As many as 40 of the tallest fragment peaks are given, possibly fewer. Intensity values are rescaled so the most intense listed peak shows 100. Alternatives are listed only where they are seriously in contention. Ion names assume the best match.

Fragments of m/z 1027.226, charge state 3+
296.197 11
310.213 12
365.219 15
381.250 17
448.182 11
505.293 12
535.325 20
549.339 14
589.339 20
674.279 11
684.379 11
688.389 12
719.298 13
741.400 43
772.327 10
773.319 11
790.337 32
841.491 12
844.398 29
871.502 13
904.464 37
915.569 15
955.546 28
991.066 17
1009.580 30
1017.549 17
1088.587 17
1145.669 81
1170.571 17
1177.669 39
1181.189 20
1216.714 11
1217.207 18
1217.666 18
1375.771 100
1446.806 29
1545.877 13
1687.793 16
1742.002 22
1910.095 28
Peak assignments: 296.20 [int. PVV], 310.21 [int. PIV], 365.22 [int. PAPV], 381.25 [int. APIV], 448.18 [b4+], 505.29 [y9++], 535.33 [int. PAPVVA], 549.34 [int. PIVAPA], 589.34 [y11++], 688.39 [y13++], 719.30 [b7+], 772.33 [b8-H2O+], 790.34 [b8+], 841.49 [y7+], 871.50 [y17++], 955.55 [y19++], 991.07 [y20++], 1009.58 [y9+], 1145.67 [y23++], 1170.57 [b12+], 1177.67 [y11+], 1181.19 [y24++], 1216.71 [y25++], 1217.21 [y25++ M+1], 1375.77 [y13+], 1446.81 [y14+], 1545.88 [y15+], 1742.00 [y17+], 1910.10 [y19+]
Interpretation: FGQDEAAAPIVAPAPVVAPTPAPAPVVENKR, probability 0.90
PTMs: none
Elemental formula: C140H223N37O41
Calculated mass: 3078.6502 Da
Intensity explained: 75%
Backbone bonds with an ion: 13 of 30
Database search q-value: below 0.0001
Protein: Outer membrane protein A (ompA, A0A6L9JDQ2)
Protein's organism: Photorhabdus laumondii
Residues the ladder does not order: F1-D4, E5-A6, P9-V11, P13-A14, P15-V16, P19-T20, P21-A22, P23-A24, P25-R31
Likely interfering peptide: FGYPEDEEALYGPLNNAR, charge 2, m/z 1027.98; its peaks: 684.38 [y6+], 741.40 [y7+], 904.46 [y8+], 1017.55 [y9+], 1088.59 [y10+], 1687.79 [y15+]

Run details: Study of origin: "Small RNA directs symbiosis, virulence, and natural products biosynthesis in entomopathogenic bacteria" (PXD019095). Sample from Photorhabdus laumondii. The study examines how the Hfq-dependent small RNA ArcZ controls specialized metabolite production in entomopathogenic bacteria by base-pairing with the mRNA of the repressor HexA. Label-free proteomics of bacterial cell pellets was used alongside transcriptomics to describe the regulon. Enzyme: trypsin. The peptides were measured on Q Exactive.